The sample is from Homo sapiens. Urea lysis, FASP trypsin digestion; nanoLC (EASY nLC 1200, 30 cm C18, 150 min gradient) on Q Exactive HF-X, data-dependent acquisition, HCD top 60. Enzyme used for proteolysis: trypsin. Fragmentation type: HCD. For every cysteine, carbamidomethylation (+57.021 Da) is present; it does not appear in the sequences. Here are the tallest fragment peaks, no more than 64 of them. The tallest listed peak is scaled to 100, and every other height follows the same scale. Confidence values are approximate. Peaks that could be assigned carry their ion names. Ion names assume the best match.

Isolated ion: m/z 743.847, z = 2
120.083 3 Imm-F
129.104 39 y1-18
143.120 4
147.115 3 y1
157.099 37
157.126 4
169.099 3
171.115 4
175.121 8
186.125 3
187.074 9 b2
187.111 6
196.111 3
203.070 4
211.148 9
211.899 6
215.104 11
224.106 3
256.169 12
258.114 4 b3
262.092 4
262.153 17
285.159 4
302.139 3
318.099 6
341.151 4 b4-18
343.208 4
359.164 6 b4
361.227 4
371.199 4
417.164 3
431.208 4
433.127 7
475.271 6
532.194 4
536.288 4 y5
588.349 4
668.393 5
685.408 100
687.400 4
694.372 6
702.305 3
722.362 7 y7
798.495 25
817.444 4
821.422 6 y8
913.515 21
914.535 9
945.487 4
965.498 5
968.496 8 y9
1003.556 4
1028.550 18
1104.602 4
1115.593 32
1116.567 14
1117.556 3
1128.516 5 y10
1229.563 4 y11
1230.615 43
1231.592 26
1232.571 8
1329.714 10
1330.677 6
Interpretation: DAATCFVDAGNAFK
Confidence in the match: fairly high, 90%
Modified residues: only the fixed ones
Share of listed intensity explained: 16%
Bond coverage: 8 of 13